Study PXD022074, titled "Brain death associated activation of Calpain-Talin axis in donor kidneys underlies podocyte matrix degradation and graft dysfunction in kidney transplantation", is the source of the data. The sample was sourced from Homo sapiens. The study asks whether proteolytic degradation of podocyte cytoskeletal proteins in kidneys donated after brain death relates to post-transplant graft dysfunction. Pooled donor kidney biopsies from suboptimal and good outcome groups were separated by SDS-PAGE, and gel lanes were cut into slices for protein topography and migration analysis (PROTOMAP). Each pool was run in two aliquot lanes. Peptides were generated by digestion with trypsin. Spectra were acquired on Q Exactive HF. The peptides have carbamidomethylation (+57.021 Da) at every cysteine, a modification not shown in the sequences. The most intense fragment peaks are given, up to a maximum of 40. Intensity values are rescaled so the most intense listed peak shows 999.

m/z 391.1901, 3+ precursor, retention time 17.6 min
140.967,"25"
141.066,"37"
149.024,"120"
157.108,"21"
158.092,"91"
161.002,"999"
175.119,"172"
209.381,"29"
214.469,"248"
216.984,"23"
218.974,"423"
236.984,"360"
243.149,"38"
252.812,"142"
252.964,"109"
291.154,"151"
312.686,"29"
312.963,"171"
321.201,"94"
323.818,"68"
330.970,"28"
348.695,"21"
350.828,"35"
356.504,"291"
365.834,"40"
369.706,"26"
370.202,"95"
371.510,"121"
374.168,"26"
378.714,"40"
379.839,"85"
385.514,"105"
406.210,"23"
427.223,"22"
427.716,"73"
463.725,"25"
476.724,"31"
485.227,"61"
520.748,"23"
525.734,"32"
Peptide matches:
- NADDDRGPRR (prob. 90%)
Formula: C44H74N20O18; Calculated monoisotopic mass: 1170.5490 Da; Precursor error: -0.4 ppm; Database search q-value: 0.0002; Taxon: Homo sapiens; Measured neutral mass: 1170.548 Da
Interpreted peaks: 157.11 [y1-H2O]; 158.09 [a2]; 175.12 [y1]; 243.15 [y4 2+]; 291.15 [y7 3+]; 312.69 [y5-NH3 2+]; 321.20 [y5 2+]; 369.71 [y6-H2O 2+]; 370.20 [y6-NH3 2+]; 378.71 [y6 2+]; 385.51 [p-NH3 3+]; 427.22 [y7-H2O 2+]; 427.72 [y7-NH3 2+]; 485.23 [y8-NH3 2+]; 520.75 [y9-NH3 2+]